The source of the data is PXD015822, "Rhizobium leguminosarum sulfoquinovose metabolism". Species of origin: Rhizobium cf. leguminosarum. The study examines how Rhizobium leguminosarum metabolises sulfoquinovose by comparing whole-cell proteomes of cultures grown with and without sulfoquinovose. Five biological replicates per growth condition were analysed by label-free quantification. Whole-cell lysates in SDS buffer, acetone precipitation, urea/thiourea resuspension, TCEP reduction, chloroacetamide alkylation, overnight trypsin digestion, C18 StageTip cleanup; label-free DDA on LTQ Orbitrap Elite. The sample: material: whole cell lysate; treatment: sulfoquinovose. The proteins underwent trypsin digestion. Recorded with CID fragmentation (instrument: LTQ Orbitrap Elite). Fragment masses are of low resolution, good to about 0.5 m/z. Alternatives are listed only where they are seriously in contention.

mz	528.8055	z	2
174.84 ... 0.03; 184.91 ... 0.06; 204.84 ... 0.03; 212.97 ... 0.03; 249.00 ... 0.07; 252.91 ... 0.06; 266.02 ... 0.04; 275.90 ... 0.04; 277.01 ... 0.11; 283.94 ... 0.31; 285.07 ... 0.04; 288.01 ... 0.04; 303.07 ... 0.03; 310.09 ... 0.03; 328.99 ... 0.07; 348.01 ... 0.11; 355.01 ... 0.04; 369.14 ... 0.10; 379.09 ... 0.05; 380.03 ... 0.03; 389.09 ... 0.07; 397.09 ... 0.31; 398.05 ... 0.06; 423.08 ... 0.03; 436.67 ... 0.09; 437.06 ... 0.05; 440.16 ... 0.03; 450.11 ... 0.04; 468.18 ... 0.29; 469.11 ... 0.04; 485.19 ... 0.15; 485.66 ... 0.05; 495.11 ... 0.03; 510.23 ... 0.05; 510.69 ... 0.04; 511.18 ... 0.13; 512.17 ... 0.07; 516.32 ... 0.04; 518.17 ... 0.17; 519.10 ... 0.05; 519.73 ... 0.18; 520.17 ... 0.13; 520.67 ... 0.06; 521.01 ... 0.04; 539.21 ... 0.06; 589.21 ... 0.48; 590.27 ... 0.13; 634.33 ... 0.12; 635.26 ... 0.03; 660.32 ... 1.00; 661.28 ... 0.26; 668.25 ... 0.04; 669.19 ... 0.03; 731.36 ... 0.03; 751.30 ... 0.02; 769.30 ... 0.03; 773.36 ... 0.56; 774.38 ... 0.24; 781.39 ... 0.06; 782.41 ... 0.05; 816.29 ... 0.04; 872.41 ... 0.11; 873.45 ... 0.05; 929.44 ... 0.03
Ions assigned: y2 288.01; y3 389.09; y4 518.17; y5 589.21; y6 660.32; y7 773.36; y8 872.41; y8(2+) 436.67; y9(2+) 485.19; b2 184.91; b3 283.94; b4 397.09; b5 468.18; b6 539.21; b7 668.25; b8 769.30; b3-H2O 266.02; b4-H2O 379.09; b5-H2O 450.11; b8-H2O 751.30; a4 369.14; a5 440.16; a6 511.18; parent-H2O(2+) 519.73; b4 iso1 398.05; b5 iso1 469.11; y4 iso1 519.10; y5 iso1 590.27; y6 iso1 661.28; y7 iso1 774.38; y8 iso1 873.45
Call: SPVIAAETLR - 0.99
Mods: none
Calculated mass: 1055.5975 Da
Error: -1.0 ppm
Intensity explained: 75%
Backbone bonds with an ion: 8 of 9
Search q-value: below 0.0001
Neutral mass: 1055.596 Da
Residues the ladder does not order: L9-R10